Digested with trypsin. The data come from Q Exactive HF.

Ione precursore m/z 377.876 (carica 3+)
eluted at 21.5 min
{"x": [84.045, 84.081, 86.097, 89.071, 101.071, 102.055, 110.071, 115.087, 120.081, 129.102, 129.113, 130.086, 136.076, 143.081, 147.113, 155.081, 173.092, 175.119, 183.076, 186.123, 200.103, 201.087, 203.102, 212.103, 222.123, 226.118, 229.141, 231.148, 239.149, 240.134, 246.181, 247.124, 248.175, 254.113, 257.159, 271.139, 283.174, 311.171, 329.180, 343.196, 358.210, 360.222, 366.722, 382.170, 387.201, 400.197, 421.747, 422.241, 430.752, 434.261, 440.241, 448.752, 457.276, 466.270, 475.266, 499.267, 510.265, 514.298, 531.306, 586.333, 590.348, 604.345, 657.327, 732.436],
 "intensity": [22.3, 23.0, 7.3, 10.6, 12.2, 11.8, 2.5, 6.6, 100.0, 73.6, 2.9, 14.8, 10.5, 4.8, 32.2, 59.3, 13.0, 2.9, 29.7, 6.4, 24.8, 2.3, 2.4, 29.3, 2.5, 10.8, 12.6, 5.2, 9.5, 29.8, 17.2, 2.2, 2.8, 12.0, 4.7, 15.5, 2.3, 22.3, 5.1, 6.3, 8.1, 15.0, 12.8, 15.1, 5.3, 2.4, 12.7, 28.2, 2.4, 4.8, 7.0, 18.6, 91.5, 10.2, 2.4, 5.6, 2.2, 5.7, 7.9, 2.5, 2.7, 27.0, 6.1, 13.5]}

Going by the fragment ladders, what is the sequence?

Precursor record: m/z 377.876 | charge 3+ | neutral mass 1130.606 Da.

The y-ion series, read from the C-terminus, with a start of 19.018 (water plus a proton):
y1 147.113: +128.095 = K
y2 246.181: +99.068 = V
y3 360.222: +114.041 = N
y4 457.276: +97.054 = P
y5 604.345: +147.069 = F
y6 732.436: +128.091 = K
MH+ minus the last y ion: 399.18 = residues not identified by this step

Reading, N- to C-terminus: <gap 399.18>KFPNVK (unresolved stretches are given as masses).

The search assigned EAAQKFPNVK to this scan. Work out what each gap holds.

The gap of 399.18 is EAAQ, calculated 399.175.
Peptide mass: 1130.608 Da (calculated).

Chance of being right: 99%
Interpreted peaks:
- E-H2O immonium, 84.045
- K-NH3 immonium, 84.081
- Q immonium, 101.071
- a1, 102.055
- AA-CO internal, 115.087
- F immonium, 120.081
- y1-H2O, 129.102
- y1-NH3, 130.086
- AA internal, 143.081
- y1, 147.113
- a2, 173.092
- b2-H2O, 183.076
- AQ internal, 200.103
- b2, 201.087
- PN internal, 212.103
- y4²⁺, 229.141
- y2, 246.181
- b3-H2O, 254.113
- QK internal, 257.159
- AAQ internal, 271.139
- PNV internal, 311.171
- y3-NH3, 343.196
- y6-NH3²⁺, 358.210
- y3, 360.222
- y6²⁺, 366.722
- b4-H2O, 382.170
- y7-NH3²⁺, 422.241
- y7²⁺, 430.752
- y4, 457.276
- y8²⁺, 466.270
- AQKF internal, 475.266
- b5-H2O, 510.265
- y5, 604.345
- b6-H2O, 657.327
- y6, 732.436